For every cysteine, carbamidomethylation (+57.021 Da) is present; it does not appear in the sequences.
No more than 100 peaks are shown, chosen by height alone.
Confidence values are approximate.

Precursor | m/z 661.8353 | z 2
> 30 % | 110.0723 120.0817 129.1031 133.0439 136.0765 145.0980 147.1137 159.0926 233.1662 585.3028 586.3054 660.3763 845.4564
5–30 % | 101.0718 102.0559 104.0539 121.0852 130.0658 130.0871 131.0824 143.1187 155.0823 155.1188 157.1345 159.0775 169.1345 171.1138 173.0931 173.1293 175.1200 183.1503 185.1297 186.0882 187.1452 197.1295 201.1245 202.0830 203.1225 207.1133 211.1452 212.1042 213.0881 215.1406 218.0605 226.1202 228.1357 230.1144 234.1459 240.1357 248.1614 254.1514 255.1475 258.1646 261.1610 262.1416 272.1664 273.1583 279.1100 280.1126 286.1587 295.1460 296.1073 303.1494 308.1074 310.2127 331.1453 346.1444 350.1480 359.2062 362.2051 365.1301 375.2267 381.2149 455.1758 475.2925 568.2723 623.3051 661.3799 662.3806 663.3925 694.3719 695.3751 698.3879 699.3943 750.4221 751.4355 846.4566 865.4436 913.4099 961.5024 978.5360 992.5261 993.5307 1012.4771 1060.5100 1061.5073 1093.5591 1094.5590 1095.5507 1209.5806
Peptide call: LGCFFIPESPR
Confidence: very high
Runners-up: nothing close
Molecular formula: C61H91N15O16S
Calculated monoisotopic mass: 1321.6489 Da
Precursor error: +5.4 ppm
Precursor neutral mass: 1321.656 Da
Stretches of unproven order: P7-E8, S9-P10
Ions assigned: 102.0559 imm. E, 120.0817 imm. F, 121.0852 imm. F iso1, 133.0439 imm. C(cam), 143.1187 a2, 171.1138 b2, 175.1200 y1, 255.1475 y2-NH3, 303.1494 a3, 331.1453 b3, 359.2062 y3, 365.1301 int(GCF), 455.1758 int(CFF), 568.2723 y5-NH3, 585.3028 y5, 586.3054 y5 iso1, 698.3879 y6, 699.3943 y6 iso1, 845.4564 y7, 846.4566 y7 iso1, 992.5261 y8, 993.5307 y8 iso1, 1209.5806 y10

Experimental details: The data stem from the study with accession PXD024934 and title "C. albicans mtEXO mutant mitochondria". Organism(s): Candida albicans. Conditions of this sample: material: isolated mitochondria; extract: FASP trypsin digest. The digestion used trypsin. Mass spectrometer LTQ Orbitrap Elite, fragmentation HCD.